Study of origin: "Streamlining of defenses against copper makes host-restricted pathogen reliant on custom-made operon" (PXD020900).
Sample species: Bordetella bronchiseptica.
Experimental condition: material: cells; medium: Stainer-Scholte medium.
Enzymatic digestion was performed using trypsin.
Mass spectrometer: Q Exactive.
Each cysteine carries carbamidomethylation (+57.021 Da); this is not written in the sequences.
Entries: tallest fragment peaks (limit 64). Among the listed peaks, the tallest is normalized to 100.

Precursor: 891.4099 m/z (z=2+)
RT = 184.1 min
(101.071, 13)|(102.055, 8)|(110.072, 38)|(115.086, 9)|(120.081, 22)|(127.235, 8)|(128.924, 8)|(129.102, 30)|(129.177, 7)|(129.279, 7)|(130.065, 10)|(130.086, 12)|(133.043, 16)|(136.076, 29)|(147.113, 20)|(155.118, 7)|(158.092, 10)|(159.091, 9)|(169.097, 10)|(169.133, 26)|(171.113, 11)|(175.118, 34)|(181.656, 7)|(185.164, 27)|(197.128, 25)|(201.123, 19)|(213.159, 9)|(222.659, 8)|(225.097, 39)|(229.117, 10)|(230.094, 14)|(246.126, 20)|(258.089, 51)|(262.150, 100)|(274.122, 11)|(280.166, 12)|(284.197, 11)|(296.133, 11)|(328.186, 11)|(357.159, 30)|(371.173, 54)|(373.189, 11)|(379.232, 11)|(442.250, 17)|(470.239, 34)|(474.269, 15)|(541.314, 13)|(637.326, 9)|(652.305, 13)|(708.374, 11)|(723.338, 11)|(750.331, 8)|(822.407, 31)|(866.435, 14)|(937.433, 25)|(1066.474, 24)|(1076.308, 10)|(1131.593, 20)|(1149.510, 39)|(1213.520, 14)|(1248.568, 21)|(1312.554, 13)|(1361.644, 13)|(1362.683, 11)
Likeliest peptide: VPCLVM(+15.99)EDGGALFDSR (prob. 0.99)
Modifications: oxidation on M6
Formula: C75H120N20O26S2
Calculated mass: 1780.8124 Da
Bonds covered: 11 of 15
Protein match: Glutathione S-transferase (L490_1744, A0ABR4RDK6)
Residues: 81-96
Measured neutral mass: 1780.805 Da
Ion assignments: y1 +R = 175.118 | y2 +S = 262.150 | y5 +LFD = 637.326 | y6 +A = 708.374 | y8 +GG = 822.407 | y9 +D = 937.433 | y10 +E = 1066.474 | y11 +M(+15.99) = 1213.520 | b2 +VP = 197.128 | b3 +C = 357.159 | b4 +L = 470.239 | y1-NH3 = 158.092 | y11-CH4SO = 1149.510 | a2 = 169.133 | a4 = 442.250 | int. PCL = 371.173 | int. CLV = 373.189 | Imm-E = 102.055 | Imm-F = 120.081 | Imm-C(cam) = 133.043